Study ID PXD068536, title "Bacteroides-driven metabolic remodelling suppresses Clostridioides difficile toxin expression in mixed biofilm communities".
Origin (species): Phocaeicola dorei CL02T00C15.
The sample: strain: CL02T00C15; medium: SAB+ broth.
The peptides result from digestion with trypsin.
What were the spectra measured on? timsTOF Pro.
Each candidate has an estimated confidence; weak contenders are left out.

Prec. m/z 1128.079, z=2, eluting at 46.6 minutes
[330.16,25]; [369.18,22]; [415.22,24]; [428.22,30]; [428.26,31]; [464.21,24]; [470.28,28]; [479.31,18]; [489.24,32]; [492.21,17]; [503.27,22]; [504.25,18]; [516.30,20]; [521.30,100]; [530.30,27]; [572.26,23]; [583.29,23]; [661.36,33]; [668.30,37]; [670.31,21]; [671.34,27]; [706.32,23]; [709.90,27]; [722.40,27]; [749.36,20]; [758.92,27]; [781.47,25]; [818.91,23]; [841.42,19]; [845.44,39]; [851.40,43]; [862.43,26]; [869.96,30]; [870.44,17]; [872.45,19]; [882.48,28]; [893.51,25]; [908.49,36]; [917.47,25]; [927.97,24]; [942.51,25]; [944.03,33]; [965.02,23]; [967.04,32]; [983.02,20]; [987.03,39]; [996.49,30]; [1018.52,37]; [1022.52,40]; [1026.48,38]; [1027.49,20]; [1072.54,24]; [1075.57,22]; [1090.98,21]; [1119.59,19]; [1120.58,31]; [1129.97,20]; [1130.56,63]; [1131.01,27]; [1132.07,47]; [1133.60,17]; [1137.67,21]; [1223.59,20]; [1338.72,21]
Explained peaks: 521.30 (y4), 882.48 (y16++), 862.43 (b7), 893.51 (y8), 1119.59 (parent-NH3++), 492.21 (b4)
Candidates, best first:
1. VDNYKELGLNSETATVFNLK | 60%